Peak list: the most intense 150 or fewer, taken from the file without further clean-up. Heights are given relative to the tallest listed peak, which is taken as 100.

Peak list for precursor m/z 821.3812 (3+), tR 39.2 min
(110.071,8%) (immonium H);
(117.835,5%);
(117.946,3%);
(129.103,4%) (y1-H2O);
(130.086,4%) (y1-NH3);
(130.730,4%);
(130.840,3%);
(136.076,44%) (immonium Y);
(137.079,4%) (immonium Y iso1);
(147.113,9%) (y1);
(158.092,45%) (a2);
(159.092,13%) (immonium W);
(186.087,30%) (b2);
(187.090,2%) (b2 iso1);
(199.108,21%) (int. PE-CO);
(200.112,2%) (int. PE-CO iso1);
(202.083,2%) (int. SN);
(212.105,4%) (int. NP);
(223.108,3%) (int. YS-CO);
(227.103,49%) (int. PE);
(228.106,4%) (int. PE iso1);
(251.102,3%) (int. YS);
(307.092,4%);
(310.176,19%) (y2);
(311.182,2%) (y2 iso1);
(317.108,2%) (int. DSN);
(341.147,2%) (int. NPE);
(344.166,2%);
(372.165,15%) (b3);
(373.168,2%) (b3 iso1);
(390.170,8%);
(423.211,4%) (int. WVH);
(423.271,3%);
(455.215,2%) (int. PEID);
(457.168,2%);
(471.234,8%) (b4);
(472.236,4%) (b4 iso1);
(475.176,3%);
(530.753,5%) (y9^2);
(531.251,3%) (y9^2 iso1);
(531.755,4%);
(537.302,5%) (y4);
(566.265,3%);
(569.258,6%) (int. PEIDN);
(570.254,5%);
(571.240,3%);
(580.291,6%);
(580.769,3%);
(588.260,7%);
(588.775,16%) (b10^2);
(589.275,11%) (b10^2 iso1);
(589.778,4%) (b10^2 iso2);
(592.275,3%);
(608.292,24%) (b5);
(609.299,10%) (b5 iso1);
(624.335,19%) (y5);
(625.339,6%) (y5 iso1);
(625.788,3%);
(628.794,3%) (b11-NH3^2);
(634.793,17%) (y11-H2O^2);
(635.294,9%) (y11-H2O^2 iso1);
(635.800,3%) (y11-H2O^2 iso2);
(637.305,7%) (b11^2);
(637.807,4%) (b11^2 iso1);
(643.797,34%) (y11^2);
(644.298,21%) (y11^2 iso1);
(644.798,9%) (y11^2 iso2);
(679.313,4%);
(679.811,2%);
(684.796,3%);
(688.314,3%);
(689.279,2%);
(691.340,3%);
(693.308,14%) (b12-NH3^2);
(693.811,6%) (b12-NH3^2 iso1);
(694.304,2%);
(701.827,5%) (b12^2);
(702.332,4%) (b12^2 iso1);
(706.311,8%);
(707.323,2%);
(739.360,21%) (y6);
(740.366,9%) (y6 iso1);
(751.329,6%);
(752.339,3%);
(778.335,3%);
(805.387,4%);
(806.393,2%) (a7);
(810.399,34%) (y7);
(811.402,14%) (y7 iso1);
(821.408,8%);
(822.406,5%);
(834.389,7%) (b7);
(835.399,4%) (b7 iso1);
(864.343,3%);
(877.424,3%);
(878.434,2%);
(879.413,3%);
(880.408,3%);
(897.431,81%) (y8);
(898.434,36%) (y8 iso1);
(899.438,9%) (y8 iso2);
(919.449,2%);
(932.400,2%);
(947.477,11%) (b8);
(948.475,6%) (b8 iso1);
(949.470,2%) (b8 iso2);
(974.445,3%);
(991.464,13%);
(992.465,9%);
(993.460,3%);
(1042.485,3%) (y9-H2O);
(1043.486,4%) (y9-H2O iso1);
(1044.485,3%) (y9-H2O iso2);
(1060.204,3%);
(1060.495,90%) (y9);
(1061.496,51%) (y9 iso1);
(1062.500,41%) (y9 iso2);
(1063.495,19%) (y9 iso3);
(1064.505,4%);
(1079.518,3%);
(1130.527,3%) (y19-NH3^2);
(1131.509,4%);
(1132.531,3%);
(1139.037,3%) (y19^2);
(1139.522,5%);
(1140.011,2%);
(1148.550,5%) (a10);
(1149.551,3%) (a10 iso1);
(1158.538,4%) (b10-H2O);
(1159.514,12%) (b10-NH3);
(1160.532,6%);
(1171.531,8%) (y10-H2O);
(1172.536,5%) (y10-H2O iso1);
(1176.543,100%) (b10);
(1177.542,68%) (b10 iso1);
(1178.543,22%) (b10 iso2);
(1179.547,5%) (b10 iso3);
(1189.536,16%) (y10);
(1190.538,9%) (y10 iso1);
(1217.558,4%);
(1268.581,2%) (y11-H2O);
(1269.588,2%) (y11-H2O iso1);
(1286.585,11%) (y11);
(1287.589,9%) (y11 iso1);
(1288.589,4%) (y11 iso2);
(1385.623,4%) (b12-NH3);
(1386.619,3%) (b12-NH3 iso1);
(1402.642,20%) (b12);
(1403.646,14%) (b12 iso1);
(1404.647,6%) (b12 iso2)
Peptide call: (+57.02)-GAWVHPEIDNPEYSADSNIYK (prob. 70%)
Neutral mass: 2461.122 Da

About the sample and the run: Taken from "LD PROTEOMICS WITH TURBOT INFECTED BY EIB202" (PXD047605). Species: Scophthalmus maximus. The enzyme used for digestion was trypsin. For these measurements the instrument was Q Exactive HF and fragmentation was done by HCD.